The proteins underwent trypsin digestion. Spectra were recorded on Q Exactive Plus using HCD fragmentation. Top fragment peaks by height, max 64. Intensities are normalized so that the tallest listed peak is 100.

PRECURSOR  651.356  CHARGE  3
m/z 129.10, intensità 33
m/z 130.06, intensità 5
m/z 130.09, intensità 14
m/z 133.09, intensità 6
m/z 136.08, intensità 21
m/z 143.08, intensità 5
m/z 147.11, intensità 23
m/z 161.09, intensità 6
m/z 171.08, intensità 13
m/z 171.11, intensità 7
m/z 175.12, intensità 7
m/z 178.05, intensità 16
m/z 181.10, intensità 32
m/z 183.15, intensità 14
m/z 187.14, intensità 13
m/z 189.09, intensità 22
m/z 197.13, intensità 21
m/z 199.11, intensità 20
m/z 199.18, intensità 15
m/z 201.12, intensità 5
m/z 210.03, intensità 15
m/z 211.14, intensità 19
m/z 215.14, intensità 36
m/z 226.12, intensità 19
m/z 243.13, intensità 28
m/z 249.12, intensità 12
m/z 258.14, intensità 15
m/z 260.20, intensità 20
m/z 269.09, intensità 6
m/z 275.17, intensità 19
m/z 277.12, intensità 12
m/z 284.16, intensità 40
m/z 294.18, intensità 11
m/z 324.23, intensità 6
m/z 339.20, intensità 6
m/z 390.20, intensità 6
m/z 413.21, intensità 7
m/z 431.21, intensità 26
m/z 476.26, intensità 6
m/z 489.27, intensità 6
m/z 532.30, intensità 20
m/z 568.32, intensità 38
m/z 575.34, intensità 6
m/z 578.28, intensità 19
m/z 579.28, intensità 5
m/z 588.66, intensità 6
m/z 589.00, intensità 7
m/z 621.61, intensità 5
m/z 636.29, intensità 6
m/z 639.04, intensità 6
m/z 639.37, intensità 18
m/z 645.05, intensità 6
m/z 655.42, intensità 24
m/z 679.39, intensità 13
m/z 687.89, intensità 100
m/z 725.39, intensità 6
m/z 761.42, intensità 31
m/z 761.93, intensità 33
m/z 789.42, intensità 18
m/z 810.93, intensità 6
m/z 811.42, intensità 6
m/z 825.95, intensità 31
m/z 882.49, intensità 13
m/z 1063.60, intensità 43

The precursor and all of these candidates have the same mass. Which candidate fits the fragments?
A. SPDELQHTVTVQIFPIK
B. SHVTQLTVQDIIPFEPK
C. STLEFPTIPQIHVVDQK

The answer is C.

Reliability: 99%
Assignments:
147.11	y(1)
275.17	y(2)
390.20	y(3)
489.27	y(4)
725.39	y(6)
1063.60	y(9)
532.30	y(9)^2
639.37	y(11)^2
687.89	y(12)^2
761.42	y(13)^2
825.95	y(14)^2
882.49	y(15)^2
588.66	y(15)^3
189.09	b(2)
431.21	b(4)
578.28	b(5)
129.10	y(1)-H2O
130.09	y(1)-NH3
258.14	y(2)-NH3
679.39	y(12)-NH3^2
171.08	b(2)-H2O
284.16	b(3)-H2O
413.21	b(4)-H2O
161.09	a(2)
171.11	int PT-CO
181.10	int PT-H2O
183.15	int IP-CO
187.14	int TL-CO
197.13	int TL-H2O
199.11	int PT
211.14	int IP
215.14	int TL
226.12	int PQ
243.13	int LE
249.12	int EF-CO
277.12	int EF
339.20	int IPQ
476.26	int PQIH
575.34	int PQIHV
589.00	y(15)^3 M+1
761.93	y(13)^2 M+1